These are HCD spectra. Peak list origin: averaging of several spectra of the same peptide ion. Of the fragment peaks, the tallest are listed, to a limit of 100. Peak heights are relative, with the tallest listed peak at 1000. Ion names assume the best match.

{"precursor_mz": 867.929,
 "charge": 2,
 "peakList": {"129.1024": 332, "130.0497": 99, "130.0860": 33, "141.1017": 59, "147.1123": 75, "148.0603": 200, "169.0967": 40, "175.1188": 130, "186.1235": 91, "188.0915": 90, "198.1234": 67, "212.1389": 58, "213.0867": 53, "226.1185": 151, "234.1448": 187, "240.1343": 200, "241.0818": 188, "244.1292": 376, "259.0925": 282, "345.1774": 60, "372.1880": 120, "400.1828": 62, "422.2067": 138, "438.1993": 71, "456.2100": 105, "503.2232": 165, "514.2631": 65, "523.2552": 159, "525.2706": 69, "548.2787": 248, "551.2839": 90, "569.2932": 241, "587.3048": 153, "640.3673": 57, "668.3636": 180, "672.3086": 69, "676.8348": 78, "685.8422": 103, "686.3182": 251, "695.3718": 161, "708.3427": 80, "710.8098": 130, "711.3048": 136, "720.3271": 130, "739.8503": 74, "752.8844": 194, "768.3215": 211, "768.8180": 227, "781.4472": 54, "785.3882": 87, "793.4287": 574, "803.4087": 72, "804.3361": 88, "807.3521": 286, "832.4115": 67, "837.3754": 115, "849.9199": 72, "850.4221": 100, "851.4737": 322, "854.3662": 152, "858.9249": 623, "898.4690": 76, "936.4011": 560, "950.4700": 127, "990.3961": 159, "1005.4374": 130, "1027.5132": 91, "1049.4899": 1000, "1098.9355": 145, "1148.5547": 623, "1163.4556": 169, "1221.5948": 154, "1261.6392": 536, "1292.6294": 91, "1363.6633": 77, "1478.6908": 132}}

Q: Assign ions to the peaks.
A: {"175.1188": "y1", "213.0867": "b2-H2O", "244.1292": "int(N(deam)K)", "345.1774": "int(TN(deam)K)", "456.2100": "b4-H2O", "548.2787": "y5", "569.2932": "b5-H2O", "587.3048": "b5", "668.3636": "b6-H2O", "695.3718": "y13 2+", "720.3271": "y7", "752.8844": "y14 2+", "781.4472": "b7-H2O", "803.4087": "y15 2+", "807.3521": "y8", "858.9249": "parent-H2O 2+", "936.4011": "y9", "1049.4899": "y10", "1148.5547": "y11", "1261.6392": "y12"}

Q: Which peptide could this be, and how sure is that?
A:
#1 ETN(deam)KLVIESGDSAQSR: 99%

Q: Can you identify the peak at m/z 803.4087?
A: Ion y15 2+ is the peak at m/z 803.4087: the last 15 residues (TNKLVIESGDSAQSR), charge 2+.

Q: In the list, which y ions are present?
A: y1, y5, y7, y8, y9, y10, y11, y12, y13, y14 and y15.

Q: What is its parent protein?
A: UPF0482 protein YnfB (ynfB, P76170), residues 29 to 44.